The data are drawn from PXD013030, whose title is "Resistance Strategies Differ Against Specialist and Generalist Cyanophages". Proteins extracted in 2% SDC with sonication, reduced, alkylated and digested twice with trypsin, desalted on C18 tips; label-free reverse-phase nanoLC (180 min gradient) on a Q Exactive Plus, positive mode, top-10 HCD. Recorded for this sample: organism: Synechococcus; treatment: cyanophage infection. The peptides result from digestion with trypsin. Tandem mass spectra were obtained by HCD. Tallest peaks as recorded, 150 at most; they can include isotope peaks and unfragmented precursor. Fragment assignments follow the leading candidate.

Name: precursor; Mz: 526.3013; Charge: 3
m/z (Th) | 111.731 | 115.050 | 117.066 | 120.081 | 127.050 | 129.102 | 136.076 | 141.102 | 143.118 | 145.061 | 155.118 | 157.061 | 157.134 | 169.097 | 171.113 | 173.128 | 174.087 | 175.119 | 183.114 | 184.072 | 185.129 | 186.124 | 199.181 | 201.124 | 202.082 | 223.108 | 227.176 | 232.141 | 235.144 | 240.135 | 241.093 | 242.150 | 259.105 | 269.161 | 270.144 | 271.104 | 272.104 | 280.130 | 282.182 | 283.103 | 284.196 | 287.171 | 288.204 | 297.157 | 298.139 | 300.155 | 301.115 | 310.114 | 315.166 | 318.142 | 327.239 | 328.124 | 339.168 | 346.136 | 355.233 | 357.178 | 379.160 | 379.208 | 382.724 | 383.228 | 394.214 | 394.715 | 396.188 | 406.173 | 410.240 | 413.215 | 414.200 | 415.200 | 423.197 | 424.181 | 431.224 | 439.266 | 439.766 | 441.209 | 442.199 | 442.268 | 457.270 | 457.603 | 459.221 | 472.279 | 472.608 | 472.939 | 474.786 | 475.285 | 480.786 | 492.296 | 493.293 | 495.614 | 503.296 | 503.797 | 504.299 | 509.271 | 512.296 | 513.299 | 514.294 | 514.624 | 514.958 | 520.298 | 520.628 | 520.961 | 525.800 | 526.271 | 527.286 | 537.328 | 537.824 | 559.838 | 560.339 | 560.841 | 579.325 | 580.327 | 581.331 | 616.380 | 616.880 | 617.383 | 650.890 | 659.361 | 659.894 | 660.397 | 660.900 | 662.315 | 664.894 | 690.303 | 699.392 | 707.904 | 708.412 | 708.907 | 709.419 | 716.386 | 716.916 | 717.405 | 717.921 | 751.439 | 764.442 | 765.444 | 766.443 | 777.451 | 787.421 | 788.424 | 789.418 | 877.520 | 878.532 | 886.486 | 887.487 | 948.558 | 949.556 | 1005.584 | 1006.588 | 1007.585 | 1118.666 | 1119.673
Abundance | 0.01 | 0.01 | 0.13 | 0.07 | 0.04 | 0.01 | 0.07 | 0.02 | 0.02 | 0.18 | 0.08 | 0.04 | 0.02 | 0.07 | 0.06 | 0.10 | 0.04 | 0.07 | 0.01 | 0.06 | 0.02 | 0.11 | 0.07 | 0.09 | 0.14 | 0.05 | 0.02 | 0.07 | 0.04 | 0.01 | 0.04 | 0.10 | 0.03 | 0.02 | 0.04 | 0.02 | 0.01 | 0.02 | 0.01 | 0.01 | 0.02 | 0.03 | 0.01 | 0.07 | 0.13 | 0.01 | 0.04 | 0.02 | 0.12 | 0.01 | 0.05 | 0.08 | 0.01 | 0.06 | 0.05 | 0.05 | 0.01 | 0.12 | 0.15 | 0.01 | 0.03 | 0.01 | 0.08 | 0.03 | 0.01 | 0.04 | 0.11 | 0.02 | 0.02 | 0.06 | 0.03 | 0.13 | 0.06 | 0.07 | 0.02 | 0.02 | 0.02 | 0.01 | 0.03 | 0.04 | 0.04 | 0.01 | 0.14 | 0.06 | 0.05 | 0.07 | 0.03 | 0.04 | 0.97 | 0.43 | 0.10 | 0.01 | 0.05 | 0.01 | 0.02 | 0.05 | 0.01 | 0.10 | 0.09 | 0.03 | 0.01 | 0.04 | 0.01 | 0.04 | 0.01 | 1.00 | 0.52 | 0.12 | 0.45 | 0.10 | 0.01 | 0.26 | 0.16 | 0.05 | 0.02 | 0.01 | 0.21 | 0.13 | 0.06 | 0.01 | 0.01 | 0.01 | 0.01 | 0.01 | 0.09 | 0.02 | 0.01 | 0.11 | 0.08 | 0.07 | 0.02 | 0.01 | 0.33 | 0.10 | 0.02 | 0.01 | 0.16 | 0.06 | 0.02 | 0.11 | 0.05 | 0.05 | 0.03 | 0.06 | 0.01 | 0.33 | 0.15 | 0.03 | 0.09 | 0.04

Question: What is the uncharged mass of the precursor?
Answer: 1575.882 Da, i.e. (m/z − 1.00728) × 3.

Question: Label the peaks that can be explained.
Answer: 175.119 is y1 +R, 232.141 is y2 +G, 379.208 is y3 +F, 492.296 is y4 +L, 579.325 is y5 +S, 764.442 is y6 +K(+57.02), 382.724 is y6++, 877.520 is y7 +I, 439.266 is y7++, 948.558 is y8 +A, 474.786 is y8++, 1005.584 is y9 +G, 503.296 is y9++, 1118.666 is y10 +I, 559.838 is y10++, 616.380 is y11++ +L, 659.894 is y12++ +S, 716.916 is y13++ +N, 145.061 is b2 +GS, 259.105 is b3 +N, 346.136 is b4 +S, 459.221 is b5 +L, 650.890 is y12-H2O++, 127.050 is b2-H2O, 241.093 is b3-H2O, 328.124 is b4-H2O, 441.209 is b5-H2O, 117.066 is a2, 318.142 is a4, 431.224 is a5, 520.298 is p-H2O+++, 143.118 is int IG-CO, 157.134 is int AI-CO, 171.113 is int IG, 173.128 is int SL-CO, 174.087 is int SN-CO, 183.114 is int SL-H2O, 184.072 is int SN-H2O, 185.129 is int AI, 199.181 is int LI-CO, 201.124 is int SL, 202.082 is int SN, 227.176 is int LI, 242.150 is int IGA, 284.196 is int LIG, 297.157 is int NSL-H2O, 315.166 is int NSL, 355.233 is int LIGA, 120.081 is imm(F), 383.228 is y6++ 13C, 439.766 is y7++ 13C, 475.285 is y8++ 13C, 503.797 is y9++ 13C, 504.299 is y9++ 13C2, 520.628 is p-H2O+++ 13C, 520.961 is p-H2O+++ 13C2, 560.339 is y10++ 13C, 560.841 is y10++ 13C2, 580.327 is y5 13C, 581.331 is y5 13C2, 616.880 is y11++ 13C, 617.383 is y11++ 13C2, 660.397 is y12++ 13C, 660.900 is y12++ 13C2, 765.444 is y6 13C, 766.443 is y6 13C2, 949.556 is y8 13C, 1006.588 is y9 13C, 1007.585 is y9 13C2, 1119.673 is y10 13C

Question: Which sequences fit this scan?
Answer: GSNSLIGAIK(+57.02)SLFGR
Match confidence: 0.90